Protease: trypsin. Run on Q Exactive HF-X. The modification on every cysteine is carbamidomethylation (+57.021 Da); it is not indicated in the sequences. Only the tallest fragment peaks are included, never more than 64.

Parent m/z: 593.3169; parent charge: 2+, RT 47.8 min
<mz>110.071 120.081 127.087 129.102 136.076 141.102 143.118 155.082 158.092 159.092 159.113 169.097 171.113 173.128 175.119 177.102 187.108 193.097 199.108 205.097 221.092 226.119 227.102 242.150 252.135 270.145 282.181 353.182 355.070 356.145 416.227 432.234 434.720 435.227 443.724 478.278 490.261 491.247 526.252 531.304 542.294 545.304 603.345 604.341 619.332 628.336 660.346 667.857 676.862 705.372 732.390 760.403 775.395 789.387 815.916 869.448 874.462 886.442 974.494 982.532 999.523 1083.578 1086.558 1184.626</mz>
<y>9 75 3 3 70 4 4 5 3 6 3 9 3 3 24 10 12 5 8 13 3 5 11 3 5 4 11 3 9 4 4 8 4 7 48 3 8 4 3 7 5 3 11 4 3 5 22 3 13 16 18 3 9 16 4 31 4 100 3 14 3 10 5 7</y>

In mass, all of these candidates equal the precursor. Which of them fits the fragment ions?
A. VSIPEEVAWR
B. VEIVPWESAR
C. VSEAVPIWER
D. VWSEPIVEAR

(A)
The b and y ions that match come to 10 for A, 2 for B, 4 for C and 2 for D.

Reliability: 99%
Peaks accounted for: y1 +R 175.119, y3 +AW 432.234, y4 +V 531.304, y5 +E 660.346, y6 +E 789.387, y7 +P 886.442, y7 2+ 443.724, y8 +I 999.523, y9 +S 1086.558, b2 +VS 187.108, y1-NH3 158.092, y7-H2O 2+ 434.720, b2-H2O 169.097, b3-H2O 282.181, a2 159.113, internal PEE 356.145, internal PEEVA 526.252, Imm-W 159.092
Probably mixed in: FGYGPATTLHELTVDR [z=3] - b2 205.097, y4 490.261, y5 603.345, y6 732.390, y7 869.448, y8 982.532, y9 1083.578, y10 1184.626